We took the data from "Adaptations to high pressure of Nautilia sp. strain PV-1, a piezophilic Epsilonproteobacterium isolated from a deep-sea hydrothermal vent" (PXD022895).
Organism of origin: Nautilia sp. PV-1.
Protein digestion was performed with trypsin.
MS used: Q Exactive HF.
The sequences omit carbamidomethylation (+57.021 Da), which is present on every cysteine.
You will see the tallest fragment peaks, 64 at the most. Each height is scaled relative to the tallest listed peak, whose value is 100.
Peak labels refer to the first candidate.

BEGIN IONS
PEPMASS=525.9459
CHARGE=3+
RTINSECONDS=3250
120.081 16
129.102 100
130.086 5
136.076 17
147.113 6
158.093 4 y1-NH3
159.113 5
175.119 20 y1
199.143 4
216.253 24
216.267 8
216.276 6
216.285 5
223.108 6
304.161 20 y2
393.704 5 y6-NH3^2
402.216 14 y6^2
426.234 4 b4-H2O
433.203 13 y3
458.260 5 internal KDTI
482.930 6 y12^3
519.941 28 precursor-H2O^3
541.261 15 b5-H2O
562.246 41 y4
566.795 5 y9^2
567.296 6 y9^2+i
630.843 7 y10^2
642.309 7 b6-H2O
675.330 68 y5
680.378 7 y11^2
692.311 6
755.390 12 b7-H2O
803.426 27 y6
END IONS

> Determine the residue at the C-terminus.
R = arginine.

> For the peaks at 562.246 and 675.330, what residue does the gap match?
The difference is 113.084, which corresponds to leucine or isoleucine (L/I), residue mass 113.084.

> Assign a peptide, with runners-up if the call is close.
1) ESVKDTIKLEEER, 99%